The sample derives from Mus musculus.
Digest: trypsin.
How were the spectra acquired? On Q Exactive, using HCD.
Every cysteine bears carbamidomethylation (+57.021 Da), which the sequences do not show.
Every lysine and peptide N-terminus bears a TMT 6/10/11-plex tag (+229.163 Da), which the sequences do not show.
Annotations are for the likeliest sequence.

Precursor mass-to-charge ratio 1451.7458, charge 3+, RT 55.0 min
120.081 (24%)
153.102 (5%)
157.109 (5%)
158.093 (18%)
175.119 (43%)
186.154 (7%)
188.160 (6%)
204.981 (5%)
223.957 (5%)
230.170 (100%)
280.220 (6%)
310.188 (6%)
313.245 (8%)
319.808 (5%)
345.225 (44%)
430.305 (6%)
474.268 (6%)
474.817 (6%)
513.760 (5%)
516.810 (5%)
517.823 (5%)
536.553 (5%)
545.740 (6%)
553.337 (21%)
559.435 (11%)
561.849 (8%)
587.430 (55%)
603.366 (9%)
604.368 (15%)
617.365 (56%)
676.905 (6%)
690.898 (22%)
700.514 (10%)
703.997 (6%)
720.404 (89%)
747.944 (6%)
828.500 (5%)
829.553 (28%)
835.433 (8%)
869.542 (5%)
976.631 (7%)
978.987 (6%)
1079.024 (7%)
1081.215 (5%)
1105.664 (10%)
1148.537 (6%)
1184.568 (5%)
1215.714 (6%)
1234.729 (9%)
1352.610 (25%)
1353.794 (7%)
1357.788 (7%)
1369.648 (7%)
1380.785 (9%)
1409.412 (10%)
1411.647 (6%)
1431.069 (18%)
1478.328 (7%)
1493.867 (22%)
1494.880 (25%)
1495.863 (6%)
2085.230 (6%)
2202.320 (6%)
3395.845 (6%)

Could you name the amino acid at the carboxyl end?
Arginine, symbol R.

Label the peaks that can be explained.
y1	175.119
y3	345.225
y4	474.268
y6	720.404
y7	835.433
y10	1184.568
y12	1369.648
y17(2+)	1079.024
b1	587.430
b2	700.514
b3	829.553
b4	976.631
b5	1105.664
b5(2+)	553.337
b6(2+)	617.365
b7	1380.785
b7(2+)	690.898
b8	1493.867
y1-H2O	157.109
y1-NH3	158.093
y12-NH3	1352.610
b6-H2O	1215.714
a1	559.435
imm(F)	120.081
intact tag	230.170
b8 isotope	1494.880

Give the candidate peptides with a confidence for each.
1) KIEFEQFLPM[+15.9949]M[+15.9949]QAISNNKDQGGYEDFVEGLR (confidence 0.99)

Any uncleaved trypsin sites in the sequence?
Yes: after K1 and K18 (2 in all).

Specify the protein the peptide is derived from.
Myosin light chain 1/3, skeletal muscle isoform (Myl1, P05977), residues 101 to 131.

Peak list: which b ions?
b1, b2, b3, b4, b5, b6, b7 and b8.